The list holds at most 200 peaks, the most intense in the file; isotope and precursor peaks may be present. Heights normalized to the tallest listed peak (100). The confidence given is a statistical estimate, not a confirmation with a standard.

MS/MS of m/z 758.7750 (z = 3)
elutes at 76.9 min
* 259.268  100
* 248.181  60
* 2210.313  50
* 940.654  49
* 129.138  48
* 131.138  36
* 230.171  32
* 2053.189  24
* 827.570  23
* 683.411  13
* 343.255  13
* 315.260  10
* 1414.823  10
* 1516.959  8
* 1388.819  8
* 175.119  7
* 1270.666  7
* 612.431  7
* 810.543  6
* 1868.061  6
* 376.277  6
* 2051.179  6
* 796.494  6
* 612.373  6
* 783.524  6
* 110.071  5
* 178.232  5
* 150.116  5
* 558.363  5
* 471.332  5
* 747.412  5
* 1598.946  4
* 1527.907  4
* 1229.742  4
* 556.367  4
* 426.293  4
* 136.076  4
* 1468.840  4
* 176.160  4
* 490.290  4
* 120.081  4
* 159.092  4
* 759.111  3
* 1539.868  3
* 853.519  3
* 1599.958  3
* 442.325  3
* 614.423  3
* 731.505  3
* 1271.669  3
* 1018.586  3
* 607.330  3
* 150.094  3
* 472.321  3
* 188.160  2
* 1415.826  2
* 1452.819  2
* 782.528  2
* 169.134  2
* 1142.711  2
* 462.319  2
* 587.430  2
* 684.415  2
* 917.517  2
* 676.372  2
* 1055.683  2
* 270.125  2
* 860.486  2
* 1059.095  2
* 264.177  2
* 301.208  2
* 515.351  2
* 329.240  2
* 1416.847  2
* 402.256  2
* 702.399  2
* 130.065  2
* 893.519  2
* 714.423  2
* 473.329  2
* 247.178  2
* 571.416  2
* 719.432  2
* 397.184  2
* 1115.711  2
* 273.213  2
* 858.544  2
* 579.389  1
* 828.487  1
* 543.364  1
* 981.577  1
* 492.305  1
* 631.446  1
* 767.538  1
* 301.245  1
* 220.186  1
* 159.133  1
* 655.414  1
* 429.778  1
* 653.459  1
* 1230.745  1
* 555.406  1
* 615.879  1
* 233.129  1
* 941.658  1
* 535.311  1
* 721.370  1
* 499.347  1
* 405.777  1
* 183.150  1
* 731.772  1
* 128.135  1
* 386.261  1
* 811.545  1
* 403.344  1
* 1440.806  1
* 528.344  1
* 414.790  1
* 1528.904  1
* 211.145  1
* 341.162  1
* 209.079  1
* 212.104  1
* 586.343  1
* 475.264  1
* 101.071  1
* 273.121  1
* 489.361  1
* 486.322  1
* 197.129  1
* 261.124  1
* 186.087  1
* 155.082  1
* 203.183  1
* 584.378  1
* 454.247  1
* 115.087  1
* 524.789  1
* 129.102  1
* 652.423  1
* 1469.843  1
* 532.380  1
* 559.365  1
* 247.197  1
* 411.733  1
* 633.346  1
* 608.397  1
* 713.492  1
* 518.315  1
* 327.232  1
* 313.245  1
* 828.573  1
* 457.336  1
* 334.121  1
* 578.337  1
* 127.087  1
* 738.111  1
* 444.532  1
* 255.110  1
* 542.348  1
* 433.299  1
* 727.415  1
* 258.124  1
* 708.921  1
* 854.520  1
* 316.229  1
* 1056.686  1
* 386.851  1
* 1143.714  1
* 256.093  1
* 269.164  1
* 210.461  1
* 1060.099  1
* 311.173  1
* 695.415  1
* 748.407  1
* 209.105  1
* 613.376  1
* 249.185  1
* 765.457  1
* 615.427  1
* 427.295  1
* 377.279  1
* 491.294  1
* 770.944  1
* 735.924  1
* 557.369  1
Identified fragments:
940.654	y6
129.138	reporter
131.138	reporter
230.171	cleaved tag
827.570	y5
683.411	b4-CH4SO
343.255	b1
315.260	a1
1414.823	y11
175.119	y1
1270.666	b10-CH4SO
810.543	y5-NH3
1868.061	y15-CH4SO
796.494	b5-CH4SO
612.373	b3-CH4SO
747.412	b4
1598.946	y13
1527.907	y12
1229.742	y9
426.293	b2-CH4SO
490.290	b2
159.092	imm(W)
853.519	b6-CH4SO
1599.958	y13 M+1
614.423	y3-NH3
1271.669	b10-CH4SO M+1
1415.826	y11 M+1
1142.711	y8
462.319	y6-NH3^2
684.415	b4-CH4SO M+1
917.517	b6
676.372	b3
1055.683	y7
860.486	b5
515.351	y2-NH3
981.577	b7-CH4SO
631.446	y3
653.459	PVVK[TMT6plex] internal
1230.745	y9 M+1
941.658	y6 M+1
405.777	y5-NH3^2
128.135	reporter
811.545	y5-NH3 M+1
528.344	y7^2
1528.904	y12 M+1
101.071	imm(Q)
273.121	GQS internal
532.380	y2
713.492	y4-NH3
828.573	y5 M+1
255.110	GQS-H2O internal
854.520	b6-CH4SO M+1
316.229	y3^2
1056.686	y7 M+1
1143.714	y8 M+1
613.376	b3-CH4SO M+1
615.427	y3-NH3 M+1
427.295	b2-CH4SO M+1
491.294	b2 M+1
Rank 1: [TMT6plex]-LM[Oxidation]WALGQSSDLPVVK[TMT6plex]R (prob. 0.99)
Calculated monoisotopic mass: 2273.2972 Da; Mass error: +2.6 ppm; Intensity explained: 44%; Protein: L-asparaginase 1 (ansA, P26900); Location: 302-317; Observed mass: 2273.303 Da

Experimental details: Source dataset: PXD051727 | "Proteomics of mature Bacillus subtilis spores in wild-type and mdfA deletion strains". The sample was sourced from Bacillus subtilis PY79. The sample: strain: PY79; material: mature spores; extract: high pH reversed-phase peptide fraction; fraction: 8. enzyme=trypsin. Source instrument: Orbitrap Fusion.